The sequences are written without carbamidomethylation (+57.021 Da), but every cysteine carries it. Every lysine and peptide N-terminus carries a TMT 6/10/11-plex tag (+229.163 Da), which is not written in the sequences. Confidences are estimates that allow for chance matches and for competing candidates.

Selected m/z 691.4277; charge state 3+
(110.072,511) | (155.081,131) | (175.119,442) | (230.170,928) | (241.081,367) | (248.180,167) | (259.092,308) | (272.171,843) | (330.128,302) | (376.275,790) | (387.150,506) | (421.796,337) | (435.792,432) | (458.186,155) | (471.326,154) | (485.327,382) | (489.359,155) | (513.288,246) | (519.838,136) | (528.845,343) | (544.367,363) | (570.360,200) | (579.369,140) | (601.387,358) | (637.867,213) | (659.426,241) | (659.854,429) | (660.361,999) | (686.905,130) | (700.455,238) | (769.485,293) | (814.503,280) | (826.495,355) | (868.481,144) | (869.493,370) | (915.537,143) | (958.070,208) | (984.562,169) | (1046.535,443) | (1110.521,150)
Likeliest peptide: KSPVVSTTGGPNLK
Conf.: 99%
Lower-ranked matches: none close
Elemental formula: C84[13C]12H165N20[15N]3O26
Monoisotopic mass: 2071.2610 Da
Precursor error: +0.1 ppm
Observed mass: 2071.261 Da
Order not shown by the fragments: K1-V4, P11-N12
Annotation:
(110.072,511) ? | (155.081,131) ? | (175.119,442) ? | (230.170,928) cleaved tag | (241.081,367) ? | (248.180,167) ? | (259.092,308) ? | (272.171,843) ? | (330.128,302) ? | (376.275,790) y1 | (387.150,506) ? | (421.796,337) ? | (435.792,432) b4^2 | (458.186,155) ? | (471.326,154) ? | (485.327,382) b5^2 | (489.359,155) y2 | (513.288,246) ? | (519.838,136) b6-H2O^2 | (528.845,343) b6^2 | (544.367,363) ? | (570.360,200) b7-H2O^2 | (579.369,140) b7^2 | (601.387,358) ? | (637.867,213) ? | (659.426,241) ? | (659.854,429) ? | (660.361,999) ? | (686.905,130) b10^2 | (700.455,238) y4 | (769.485,293) ? | (814.503,280) y6 | (826.495,355) ? | (868.481,144) ? | (869.493,370) ? | (915.537,143) y7 | (958.070,208) ? | (984.562,169) ? | (1046.535,443) ? | (1110.521,150) ?

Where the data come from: Organism of origin: Gallus gallus. Conditions of this sample: strain: specific-pathogen-free chicken; material: bursa of Fabricius; fraction: 5. The protease here was trypsin. Acquisition: HCD on Q Exactive Plus.